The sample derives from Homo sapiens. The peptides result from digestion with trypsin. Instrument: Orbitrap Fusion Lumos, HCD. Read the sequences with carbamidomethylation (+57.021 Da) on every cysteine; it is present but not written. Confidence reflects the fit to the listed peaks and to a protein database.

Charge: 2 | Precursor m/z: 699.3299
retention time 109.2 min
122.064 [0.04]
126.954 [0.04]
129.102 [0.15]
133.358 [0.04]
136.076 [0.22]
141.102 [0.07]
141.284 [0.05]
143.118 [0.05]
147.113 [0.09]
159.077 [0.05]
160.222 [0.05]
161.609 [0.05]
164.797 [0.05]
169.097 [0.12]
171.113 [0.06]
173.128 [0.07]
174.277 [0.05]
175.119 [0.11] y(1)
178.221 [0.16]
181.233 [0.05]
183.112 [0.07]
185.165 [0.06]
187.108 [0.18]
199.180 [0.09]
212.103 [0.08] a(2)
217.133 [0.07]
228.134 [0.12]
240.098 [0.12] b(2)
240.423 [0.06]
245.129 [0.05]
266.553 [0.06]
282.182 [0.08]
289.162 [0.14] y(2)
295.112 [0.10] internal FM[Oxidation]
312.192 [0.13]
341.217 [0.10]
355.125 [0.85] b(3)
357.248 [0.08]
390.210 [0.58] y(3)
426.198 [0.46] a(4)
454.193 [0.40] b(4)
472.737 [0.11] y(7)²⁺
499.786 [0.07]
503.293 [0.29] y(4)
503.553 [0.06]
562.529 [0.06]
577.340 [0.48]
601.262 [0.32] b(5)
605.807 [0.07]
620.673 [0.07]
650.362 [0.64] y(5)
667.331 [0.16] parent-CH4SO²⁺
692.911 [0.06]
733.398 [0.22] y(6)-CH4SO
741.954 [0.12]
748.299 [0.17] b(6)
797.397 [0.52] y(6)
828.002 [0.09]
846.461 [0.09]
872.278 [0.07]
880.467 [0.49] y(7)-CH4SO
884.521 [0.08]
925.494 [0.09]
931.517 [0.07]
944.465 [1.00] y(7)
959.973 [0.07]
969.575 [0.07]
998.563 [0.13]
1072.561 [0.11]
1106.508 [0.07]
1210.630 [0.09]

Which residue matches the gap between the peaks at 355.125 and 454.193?
Between the peaks lies a gap of 99.068, matching valine (V), for which the residue mass is 99.068.

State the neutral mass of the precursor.
The neutral mass is 1396.645 Da, from (m/z − 1.00728) × 2.

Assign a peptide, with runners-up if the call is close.
[Gln->pyro-Glu]-QQDVFM[Oxidation]FLTNR
Conf.: 99%

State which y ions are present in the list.
y1, y2, y3, y4, y5, y6 and y7.

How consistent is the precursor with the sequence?
The deviation from the calculated m/z of 699.3295 is +0.5 ppm.

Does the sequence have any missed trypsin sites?
Count: 0.